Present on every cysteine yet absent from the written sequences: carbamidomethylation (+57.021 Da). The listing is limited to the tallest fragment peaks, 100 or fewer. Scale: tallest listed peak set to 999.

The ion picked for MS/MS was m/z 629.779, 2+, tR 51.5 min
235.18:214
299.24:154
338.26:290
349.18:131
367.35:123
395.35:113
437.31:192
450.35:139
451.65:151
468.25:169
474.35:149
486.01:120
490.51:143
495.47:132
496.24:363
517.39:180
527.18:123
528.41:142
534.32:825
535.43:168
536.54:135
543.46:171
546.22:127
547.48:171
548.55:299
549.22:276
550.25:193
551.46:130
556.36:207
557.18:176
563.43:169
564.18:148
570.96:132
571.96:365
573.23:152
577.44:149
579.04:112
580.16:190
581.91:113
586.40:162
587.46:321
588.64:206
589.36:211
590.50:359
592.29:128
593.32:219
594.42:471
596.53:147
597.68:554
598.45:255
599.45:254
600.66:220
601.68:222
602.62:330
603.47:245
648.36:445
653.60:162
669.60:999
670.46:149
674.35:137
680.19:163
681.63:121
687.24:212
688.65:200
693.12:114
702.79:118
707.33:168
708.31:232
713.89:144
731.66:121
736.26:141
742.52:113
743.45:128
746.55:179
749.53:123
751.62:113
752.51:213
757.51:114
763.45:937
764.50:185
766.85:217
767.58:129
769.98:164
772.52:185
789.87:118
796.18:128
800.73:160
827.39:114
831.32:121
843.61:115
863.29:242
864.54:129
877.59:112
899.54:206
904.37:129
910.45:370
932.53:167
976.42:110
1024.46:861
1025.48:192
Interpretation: SM(ox)NFDNPVYR (0.99)
Modified residues: oxidation on M2
Calculated mass: 1257.5448 Da
Backbone bonds with an ion: 7 of 9
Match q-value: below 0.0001
Fragment matches: [(338.26, "y2"), (437.31, "y3"), (534.32, "y4"), (648.36, "y5"), (763.45, "y6"), (910.45, "y7"), (1024.46, "y8"), (235.18, "b2"), (349.18, "b3"), (496.24, "b4"), (904.37, "b8-NH3"), (468.25, "a4"), (535.43, "y4 M+1"), (764.50, "y6 M+1"), (1025.48, "y8 M+1")]

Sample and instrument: The sample derives from Bos taurus. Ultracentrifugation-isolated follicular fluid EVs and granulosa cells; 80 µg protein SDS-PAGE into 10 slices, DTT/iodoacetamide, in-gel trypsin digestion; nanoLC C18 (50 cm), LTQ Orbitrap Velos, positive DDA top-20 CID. Conditions of this sample: material: granulosa cells; setting: small antral follicles 3-6 mm; extract: SDS-PAGE 10 bands, in-gel trypsin digest. The protein sample was treated with trypsin for digestion. Instrument: LTQ Orbitrap Velos. Fragment m/z values are accurate only to about 0.5.